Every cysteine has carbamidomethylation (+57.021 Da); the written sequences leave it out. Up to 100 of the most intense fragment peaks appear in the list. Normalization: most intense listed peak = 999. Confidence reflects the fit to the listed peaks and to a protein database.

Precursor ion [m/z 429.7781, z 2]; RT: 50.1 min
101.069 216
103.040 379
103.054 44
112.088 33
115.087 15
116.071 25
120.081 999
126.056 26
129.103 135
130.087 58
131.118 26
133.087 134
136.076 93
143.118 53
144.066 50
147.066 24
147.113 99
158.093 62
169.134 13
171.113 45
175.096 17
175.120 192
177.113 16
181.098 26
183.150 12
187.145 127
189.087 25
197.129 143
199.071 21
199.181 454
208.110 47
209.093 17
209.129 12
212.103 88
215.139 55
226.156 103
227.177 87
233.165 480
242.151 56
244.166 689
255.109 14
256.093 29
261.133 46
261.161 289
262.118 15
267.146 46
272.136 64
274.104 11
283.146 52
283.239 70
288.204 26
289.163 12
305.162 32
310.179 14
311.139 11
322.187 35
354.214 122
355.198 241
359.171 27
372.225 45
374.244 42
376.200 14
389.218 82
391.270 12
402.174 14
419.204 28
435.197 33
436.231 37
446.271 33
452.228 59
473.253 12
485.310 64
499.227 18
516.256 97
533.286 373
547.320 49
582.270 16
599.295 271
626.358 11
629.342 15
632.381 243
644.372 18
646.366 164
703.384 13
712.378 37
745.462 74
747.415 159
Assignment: ILFLQPK
Match probability: 0.99
Modified residues: none
Chemical formula: C43H71N9O9
Calculated mass: 857.5375 Da
Share of listed intensity explained: 42%
Cleavages seen: 6 of 6
Observed mass: 857.542 Da
Order not shown by the fragments: none
What each peak is: 120.081: Imm-F, 244.166: y2, 199.181: a2, 632.381: y5, 355.198: y3-NH3, 129.103: y1-H2O, 354.214: y3-H2O, 226.156: y2-H2O, 147.113: y1, 227.177: b2, 389.218: FLQ internal, 745.462: y6, 485.310: y4, 130.087: y1-NH3, 372.225: y3, 374.244: b3

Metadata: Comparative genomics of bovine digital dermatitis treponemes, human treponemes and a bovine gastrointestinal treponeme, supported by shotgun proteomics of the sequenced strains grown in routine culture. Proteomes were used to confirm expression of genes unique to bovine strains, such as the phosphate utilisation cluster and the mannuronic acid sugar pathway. The sample: organism: Treponema sp. T19; material: cell pellet. The enzyme used for digestion was trypsin. The mass spectrometer used for acquisition was Q Exactive.